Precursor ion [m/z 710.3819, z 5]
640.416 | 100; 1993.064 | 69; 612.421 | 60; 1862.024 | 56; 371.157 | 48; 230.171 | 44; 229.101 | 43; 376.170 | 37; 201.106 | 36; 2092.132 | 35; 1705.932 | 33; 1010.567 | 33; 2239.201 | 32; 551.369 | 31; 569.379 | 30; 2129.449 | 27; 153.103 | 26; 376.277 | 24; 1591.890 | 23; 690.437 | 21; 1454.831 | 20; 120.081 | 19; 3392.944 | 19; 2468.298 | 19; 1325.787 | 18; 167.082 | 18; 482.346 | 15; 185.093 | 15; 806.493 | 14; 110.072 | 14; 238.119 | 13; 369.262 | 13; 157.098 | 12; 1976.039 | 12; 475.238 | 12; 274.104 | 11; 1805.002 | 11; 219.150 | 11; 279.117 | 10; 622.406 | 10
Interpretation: RVIISAPSADAPMFVMGVNHEK[TMT6plex]YDNSLK[TMT6plex]
Estimated probability: 99%
Formula: C152[13C]8H257N39[15N]2O45S2
Theoretical neutral mass: 3546.8733 Da
Error: -0.0 ppm
Cleavages seen: 16 of 27
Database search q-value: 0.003
Protein match: Glyceraldehyde-3-phosphate dehydrogenase (GAPDH, P04406)
Position in protein: 118-145
Taxon: Homo sapiens
Neutral mass: 3546.873 Da
Fragment ions:
- 110.072: H immonium
- 120.081: b2-17(2+)
- 157.098: internal-GV
- 167.082: internal-PS-18
- 185.093: internal-PS
- 201.106: internal-PM-28
- 229.101: internal-PM
- 230.171: intact tag
- 274.104: internal-SAD
- 279.117: internal-MF
- 369.262: b3
- 371.157: internal-PSAD
- 376.170: internal-PMF
- 376.277: y1
- 475.238: internal-PMFV
- 482.346: b4
- 551.369: b5-18
- 569.379: b5
- 612.421: a6
- 622.406: b6-18
- 640.416: b6
- 690.437: y4
- 806.493: b8-18
- 1010.567: b10
- 1325.787: y7
- 1454.831: y8
- 1591.890: y9
- 1705.932: y10
- 1805.002: y11
- 1862.024: y12
- 1976.039: y13-17
- 1993.064: y13
- 2092.132: y14
- 2239.201: y15

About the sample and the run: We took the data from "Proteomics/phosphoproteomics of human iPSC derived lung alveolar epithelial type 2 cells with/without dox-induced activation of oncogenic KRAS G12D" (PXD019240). organism=Homo sapiens. Sample details: strain: iPSC line with NKX2-1 GFP and SFTPC tdTomato reporters; material: iPSC-derived alveolar epithelial type 2 cells; genotype: doxycycline-inducible KRAS G12D in AAVS1; extract: whole proteome; tmt mix: doxycycline vs vehicle. Proteins were digested with trypsin. Mass spectrometer used: Q Exactive HF-X. Note that fragments of known charge are reported as if singly charged.